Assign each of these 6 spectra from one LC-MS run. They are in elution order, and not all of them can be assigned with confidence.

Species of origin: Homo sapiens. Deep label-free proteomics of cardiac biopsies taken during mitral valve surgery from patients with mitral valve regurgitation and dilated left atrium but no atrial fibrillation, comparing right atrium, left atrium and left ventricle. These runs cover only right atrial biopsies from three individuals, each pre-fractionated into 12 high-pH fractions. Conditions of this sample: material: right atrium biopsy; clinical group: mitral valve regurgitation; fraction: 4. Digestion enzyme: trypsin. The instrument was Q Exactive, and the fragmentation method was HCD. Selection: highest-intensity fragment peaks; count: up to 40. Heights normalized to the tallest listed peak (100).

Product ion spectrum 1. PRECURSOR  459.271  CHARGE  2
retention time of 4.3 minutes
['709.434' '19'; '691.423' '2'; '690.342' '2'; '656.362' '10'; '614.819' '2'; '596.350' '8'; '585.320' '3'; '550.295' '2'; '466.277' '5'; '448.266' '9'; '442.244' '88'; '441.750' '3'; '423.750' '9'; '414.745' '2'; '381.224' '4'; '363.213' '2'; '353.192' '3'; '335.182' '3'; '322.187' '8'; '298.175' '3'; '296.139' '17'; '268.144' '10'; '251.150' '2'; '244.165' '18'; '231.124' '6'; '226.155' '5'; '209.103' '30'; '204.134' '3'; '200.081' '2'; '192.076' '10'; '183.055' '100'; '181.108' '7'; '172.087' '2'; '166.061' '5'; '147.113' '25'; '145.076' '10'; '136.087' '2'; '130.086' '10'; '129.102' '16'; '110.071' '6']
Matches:
1) AHLSKHPK [0.99]
Mods: none; Backbone bonds with an ion: 6 of 7; Source protein: Creatine kinase M-type (CKM, P06732); Protein's organism: Homo sapiens; Termini: one end was not made by the enzyme
Annotation: 110.07 (imm. H) | 129.10 (y1-H2O+) | 130.09 (y1-NH3+) | 147.11 (y1+) | 181.11 (a2+) | 209.10 (b2+) | 226.16 (y2-H2O+) | 244.17 (y2+) | 322.19 (b3+) | 335.18 (int. SKH-H2O) | 353.19 (int. SKH) | 363.21 (y3-H2O+) | 381.22 (y3+) | 414.75 (y7-H2O++) | 423.75 (y7++) | 466.28 (int. HLSK) | 596.35 (y5+) | 656.36 (b6-H2O+) | 691.42 (y6-H2O+) | 709.43 (y6+)

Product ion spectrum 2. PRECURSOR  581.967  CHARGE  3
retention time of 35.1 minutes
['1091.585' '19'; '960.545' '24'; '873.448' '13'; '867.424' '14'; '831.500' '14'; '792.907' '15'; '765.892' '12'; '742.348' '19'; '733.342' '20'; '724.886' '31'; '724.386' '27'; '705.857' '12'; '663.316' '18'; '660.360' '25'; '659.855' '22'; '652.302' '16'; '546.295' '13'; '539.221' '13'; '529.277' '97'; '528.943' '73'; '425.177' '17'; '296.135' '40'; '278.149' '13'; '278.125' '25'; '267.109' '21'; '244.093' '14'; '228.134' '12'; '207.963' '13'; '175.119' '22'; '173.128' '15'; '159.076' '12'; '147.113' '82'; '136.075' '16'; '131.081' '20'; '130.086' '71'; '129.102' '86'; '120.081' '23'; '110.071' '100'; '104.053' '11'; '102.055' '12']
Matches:
1) SAHENLMEAIRGSSIK via the M+1 peak [0.99]
Mods: none; Backbone bonds with an ion: 9 of 15; Source protein: Leiomodin-2 (LMOD2, Q6P5Q4); Protein's organism: Homo sapiens
Annotation: 102.06 (imm. E) | 104.05 (imm. M) | 110.07 (imm. H) | 129.10 (y1-H2O+) | 130.09 (y1-NH3+) | 131.08 (a2+) | 147.11 (y1+) | 159.08 (b2+) | 228.13 (int. NL) | 244.09 (int. EN) | 267.11 (int. HE) | 278.13 (b3-H2O+) | 296.14 (b3+) | 425.18 (b4+) | 528.94 (y14+++) | 529.28 (y14+++ isotope) | 539.22 (b5+) | 546.30 (y10++) | 652.30 (b6+) | 659.86 (y12++) | 660.36 (y12++ isotope) | 724.39 (y13++) | 724.89 (y13++ isotope) | 733.34 (b14-H2O++) | 742.35 (b14++) | 792.91 (y14++) | 831.50 (y8+) | 960.55 (y9+) | 1091.59 (y10+)

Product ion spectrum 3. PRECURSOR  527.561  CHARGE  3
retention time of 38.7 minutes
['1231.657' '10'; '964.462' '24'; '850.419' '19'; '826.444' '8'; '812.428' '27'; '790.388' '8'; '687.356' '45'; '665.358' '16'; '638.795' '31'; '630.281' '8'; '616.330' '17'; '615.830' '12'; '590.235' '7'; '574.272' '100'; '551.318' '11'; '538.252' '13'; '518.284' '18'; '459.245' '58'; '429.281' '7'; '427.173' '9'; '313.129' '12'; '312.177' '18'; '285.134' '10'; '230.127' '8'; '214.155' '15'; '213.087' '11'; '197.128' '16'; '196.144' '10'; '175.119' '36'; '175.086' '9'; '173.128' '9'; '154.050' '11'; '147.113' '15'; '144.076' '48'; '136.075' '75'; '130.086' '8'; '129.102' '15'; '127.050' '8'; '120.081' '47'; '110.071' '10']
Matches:
1) (fo)-NC(cam)WQNYLDFHR [0.85]
2) anything else [0.15]
Mods: formylation on the N-terminus and carbamidomethylation on C2; Backbone bonds with an ion: 7 of 10; Source protein: Cytochrome c oxidase subunit 6B1 (COX6B1, P14854); Protein's organism: Homo sapiens
Annotation: 110.07 (imm. H) | 120.08 (imm. F) | 136.08 (imm. Y) | 175.12 (y1+) | 230.13 (y3++) | 285.13 (int. FH) | 312.18 (y2+) | 459.25 (y3+) | 538.25 (y8-NH3++) | 574.27 (y4+) | 687.36 (y5+) | 850.42 (y6+) | 964.46 (y7+)

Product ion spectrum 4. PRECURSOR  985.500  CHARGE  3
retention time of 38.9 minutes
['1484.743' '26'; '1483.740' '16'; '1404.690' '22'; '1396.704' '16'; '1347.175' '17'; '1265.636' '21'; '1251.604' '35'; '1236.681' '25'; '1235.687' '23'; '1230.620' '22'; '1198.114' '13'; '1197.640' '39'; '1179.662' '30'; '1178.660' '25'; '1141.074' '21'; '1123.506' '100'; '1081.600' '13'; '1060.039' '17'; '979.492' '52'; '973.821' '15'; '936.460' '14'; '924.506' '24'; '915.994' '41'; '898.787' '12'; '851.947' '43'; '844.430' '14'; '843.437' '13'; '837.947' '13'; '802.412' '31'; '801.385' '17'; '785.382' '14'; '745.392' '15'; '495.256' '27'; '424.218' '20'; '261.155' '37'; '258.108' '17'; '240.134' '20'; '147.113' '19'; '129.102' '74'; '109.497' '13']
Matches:
1) KETSNLYKLQFHNVKPEC(cam)LEAYNK via the M+1 peak [0.90]
Mods: carbamidomethylation on C18; Backbone bonds with an ion: 10 of 23; Source protein: Protein NipSnap homolog 2 (NIPSNAP2, O75323); Protein's organism: Homo sapiens
Annotation: 129.10 (y1-H2O+) | 147.11 (y1+) | 240.13 (b2-H2O+) | 261.16 (y2+) | 424.22 (y3+) | 495.26 (y4+) | 745.39 (b12++) | 801.39 (y13++) | 802.41 (b13++) | 843.44 (b14-NH3++) | 851.95 (b14++) | 915.99 (b15++) | 979.49 (precursor-NH3+++) | 1123.51 (y9+) | 1141.07 (y18++) | 1251.60 (y10+) | 1265.64 (b21++) | 1347.18 (b22++) | 1404.69 (y23-NH3++)

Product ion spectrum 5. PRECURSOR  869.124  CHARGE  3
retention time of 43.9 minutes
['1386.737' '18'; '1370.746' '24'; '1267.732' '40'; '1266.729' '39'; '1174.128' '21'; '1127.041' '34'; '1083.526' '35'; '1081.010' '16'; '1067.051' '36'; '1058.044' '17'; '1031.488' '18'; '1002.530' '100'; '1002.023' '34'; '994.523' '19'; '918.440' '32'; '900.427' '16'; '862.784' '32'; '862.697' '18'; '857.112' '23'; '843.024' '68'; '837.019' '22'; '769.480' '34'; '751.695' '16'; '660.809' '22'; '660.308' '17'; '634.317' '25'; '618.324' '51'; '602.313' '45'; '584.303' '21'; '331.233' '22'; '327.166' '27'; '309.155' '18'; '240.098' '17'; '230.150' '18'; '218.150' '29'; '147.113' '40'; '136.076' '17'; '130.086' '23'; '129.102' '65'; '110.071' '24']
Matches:
1) EQGENIKHHYTPTADLPEVLLAK via the M+2 peak [0.55]
2) EQGEN(deam)IKHHYTPTADLPEVLLAK via the M+1 peak [0.05]
3) anything else [0.40]
Either deamidation, or the instrument picked a heavier isotope.
Annotation, taking the likeliest candidate: 110.07 (imm. H) | 129.10 (y1-H2O+) | 130.09 (y1-NH3+) | 136.08 (imm. Y) | 147.11 (y1+) | 218.15 (y2+) | 240.10 (b2-H2O+) | 331.23 (y3+) | 660.31 (b11-H2O++) | 660.81 (b11-H2O++ isotope) | 769.48 (y7+) | 862.78 (precursor-NH3+++) | 918.44 (b8-H2O+) | 1266.73 (y12+) | 1267.73 (y12+ isotope)

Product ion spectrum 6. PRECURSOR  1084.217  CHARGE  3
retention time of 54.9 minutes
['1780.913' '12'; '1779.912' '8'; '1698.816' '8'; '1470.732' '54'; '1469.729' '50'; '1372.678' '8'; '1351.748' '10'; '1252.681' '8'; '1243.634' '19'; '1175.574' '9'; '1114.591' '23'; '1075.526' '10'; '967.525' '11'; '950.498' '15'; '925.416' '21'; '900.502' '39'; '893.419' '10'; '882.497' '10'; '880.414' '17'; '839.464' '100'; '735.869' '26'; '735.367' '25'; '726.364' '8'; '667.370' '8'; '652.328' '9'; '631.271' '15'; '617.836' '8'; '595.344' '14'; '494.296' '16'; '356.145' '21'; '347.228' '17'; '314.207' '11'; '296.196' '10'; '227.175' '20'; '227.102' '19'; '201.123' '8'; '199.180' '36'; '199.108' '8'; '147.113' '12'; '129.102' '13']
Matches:
1) IISLESKEPPASVAEGGNPEEFQPFTFSLK via the M+2 peak [0.75]
2) IISLESKEPPASVAEGGN(deam)PEEFQPFTFSLK via the M+1 peak [0.25]
Either deamidation, or the instrument picked a heavier isotope.
Source protein: Cardiomyopathy-associated protein 5 (CMYA5, Q8N3K9); Protein's organism: Homo sapiens
Annotation, taking the likeliest candidate: 129.10 (y1-H2O+) | 147.11 (y1+) | 199.11 (int. EP-CO) | 199.18 (a2+) | 201.12 (int. IS) | 227.10 (int. EP) | 227.18 (b2+) | 296.20 (b3-H2O+) | 314.21 (b3+) | 347.23 (y3+) | 356.15 (int. PEE) | 494.30 (y4+) | 595.34 (y5+) | 617.84 (b12-H2O++) | 631.27 (int. PEEFQ) | 667.37 (b13-H2O++) | 726.36 (y12-H2O++) | 735.37 (y12++) | 735.87 (y12++ isotope) | 839.46 (y7+) | 882.50 (b8-H2O+) | 900.50 (b8+) | 950.50 (y8-NH3+) | 967.53 (y8+) | 1114.59 (y9+) | 1243.63 (y10+) | 1252.68 (b12+) | 1351.75 (b13+) | 1372.68 (y11+) | 1469.73 (y12+) | 1470.73 (y12+ isotope) | 1779.91 (b18+) | 1780.91 (b18+ isotope)